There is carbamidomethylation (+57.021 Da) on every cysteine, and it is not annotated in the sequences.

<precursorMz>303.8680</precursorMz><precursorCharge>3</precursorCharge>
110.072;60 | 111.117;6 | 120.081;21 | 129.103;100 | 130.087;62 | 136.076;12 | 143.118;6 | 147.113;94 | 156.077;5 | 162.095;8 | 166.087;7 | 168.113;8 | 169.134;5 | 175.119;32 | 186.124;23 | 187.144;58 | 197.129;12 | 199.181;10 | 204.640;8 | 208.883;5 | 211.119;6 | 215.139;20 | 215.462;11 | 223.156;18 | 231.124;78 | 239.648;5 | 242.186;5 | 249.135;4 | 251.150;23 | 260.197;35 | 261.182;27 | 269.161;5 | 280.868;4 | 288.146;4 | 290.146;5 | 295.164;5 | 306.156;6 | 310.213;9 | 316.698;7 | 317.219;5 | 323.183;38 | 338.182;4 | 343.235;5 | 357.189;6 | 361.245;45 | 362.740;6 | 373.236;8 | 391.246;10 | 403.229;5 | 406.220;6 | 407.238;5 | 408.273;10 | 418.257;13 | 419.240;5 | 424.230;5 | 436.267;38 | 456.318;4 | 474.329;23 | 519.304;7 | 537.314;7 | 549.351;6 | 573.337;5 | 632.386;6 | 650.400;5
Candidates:
- GKHIITLK	very high, 99%
Modified residues: none
Chemical formula: C42H76N12O10
Calculated mass: 908.5807 Da
Intensity explained: 68%
Bond coverage: 6 of 7
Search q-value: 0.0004
Labelled peaks: 110.072 -> Imm-H | 129.103 -> y1-H2O | 130.087 -> y1-NH3 | 147.113 -> y1 | 162.095 -> b3 2+ | 168.113 -> b2-H2O | 186.124 -> b2 | 187.144 -> internal IT-CO | 197.129 -> internal IT-H2O | 215.139 -> internal IT | 223.156 -> internal HI-CO | 242.186 -> y2-H2O | 251.150 -> internal HI | 260.197 -> y2 | 306.156 -> b3-NH3 | 316.698 -> b6-H2O 2+ | 323.183 -> b3 | 343.235 -> y3-H2O | 361.245 -> y3 | 362.740 -> y6 2+ | 373.236 -> b7-H2O 2+ | 408.273 -> a4 | 418.257 -> b4-H2O | 419.240 -> b4-NH3 | 436.267 -> b4 | 456.318 -> y4-H2O | 474.329 -> y4 | 549.351 -> b5 | 632.386 -> b6-H2O | 650.400 -> b6

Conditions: Sample conditions: organism: microbial mat metagenome (Epsilon- and Gammaproteobacteria); material: filamentous microbial biofilm; setting: shallow-water marine gas vent, about 3 m depth; extract: total protein, Laemmli buffer and urea, in-gel trypsin digest; method: label-free nanoLC-MS/MS, C18, Q Exactive HF, data-dependent acquisition. Proteins were proteolysed with trypsin.